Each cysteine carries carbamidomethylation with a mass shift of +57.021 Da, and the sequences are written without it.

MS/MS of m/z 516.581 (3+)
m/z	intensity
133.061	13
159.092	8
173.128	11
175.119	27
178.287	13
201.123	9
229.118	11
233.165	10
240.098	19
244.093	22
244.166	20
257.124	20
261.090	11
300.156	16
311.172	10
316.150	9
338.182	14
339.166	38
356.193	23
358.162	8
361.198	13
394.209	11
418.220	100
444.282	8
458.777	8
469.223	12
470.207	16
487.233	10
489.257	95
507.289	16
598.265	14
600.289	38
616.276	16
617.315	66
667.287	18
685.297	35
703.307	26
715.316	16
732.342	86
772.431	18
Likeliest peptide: QQVMESLDQAGWR [99%]
Modified residues: none; Molecular formula: C65H102N20O22S; Calculated monoisotopic mass: 1546.7198 Da; Share of listed intensity explained: 83%; Cleavages seen: 11 of 12; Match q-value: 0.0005; Species: Escherichia coli; Residues whose order the peaks leave open: none
Peak assignments: 159.092 Imm-W | 173.128 int(SL-CO) | 175.119 y1 | 201.123 int(SL) | 229.118 int(LD) | 240.098 b2-NH3 | 244.093 int(DQ) | 257.124 b2 | 261.090 int(ME) | 316.150 int(SLD) | 338.182 b3-H2O | 339.166 b3-NH3 | 356.193 b3 | 358.162 y6-NH3++ | 361.198 y2 | 418.220 y3 | 469.223 b4-H2O | 470.207 b4-NH3 | 487.233 b4 | 489.257 y4 | 598.265 b5-H2O | 600.289 y5-NH3 | 616.276 b5 | 617.315 y5 | 685.297 b6-H2O | 703.307 b6 | 715.316 y6-NH3 | 732.342 y6

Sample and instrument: The analysed material came from Escherichia coli. The proteins were cleaved with trypsin. Data were collected on Orbitrap Fusion Lumos.